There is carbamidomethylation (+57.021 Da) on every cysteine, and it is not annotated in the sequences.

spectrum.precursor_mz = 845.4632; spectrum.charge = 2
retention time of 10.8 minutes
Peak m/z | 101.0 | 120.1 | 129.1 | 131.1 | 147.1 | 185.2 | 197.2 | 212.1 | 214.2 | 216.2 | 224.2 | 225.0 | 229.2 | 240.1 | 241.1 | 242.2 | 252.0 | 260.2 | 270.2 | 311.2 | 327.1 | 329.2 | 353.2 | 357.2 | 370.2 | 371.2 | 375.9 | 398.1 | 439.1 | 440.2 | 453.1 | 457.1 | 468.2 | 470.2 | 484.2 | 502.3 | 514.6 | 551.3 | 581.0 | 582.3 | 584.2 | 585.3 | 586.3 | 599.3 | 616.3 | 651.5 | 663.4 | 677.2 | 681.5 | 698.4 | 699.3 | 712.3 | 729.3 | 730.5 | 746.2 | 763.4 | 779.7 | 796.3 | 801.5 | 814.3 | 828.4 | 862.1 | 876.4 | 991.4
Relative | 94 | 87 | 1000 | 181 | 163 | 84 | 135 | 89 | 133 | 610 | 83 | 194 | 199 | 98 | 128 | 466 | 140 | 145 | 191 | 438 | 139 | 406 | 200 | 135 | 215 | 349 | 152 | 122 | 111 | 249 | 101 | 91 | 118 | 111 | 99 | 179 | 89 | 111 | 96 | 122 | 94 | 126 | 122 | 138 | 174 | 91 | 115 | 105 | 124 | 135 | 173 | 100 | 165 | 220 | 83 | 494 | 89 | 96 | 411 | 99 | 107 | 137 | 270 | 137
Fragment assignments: 129.1 y(1)-H2O; 216.2 b(2); 763.4 y(6); 242.2 y(2)-H2O; 311.2 b(3)-H2O; 329.2 b(3); 371.2 y(3)-NH3; 876.4 y(7); 440.2 b(4)-NH3; 370.2 y(3)-H2O; 502.3 y(4); 616.3 y(5); 699.3 b(6); 147.1 y(1); 260.2 y(2); 599.3 y(5)-NH3; 991.4 y(8); 681.5 y(11)++ or b(6)-H2O; 586.3 b(5); 814.3 b(7); 120.1 imm(F)
ID: SKLQEIDIFNNQLK
Match probability: 99%
Mass error: +1.2 ppm
Matched intensity: 52%
Measured neutral mass: 1688.912 Da
Order not shown by the fragments: S1-K2, Q4-E5, N11-Q12

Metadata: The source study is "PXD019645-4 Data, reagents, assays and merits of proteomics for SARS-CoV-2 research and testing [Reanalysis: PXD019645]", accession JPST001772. Digest: trypsin. What were the spectra measured on? Orbitrap Fusion Lumos. Expect fragment mass errors of up to 0.5 m/z.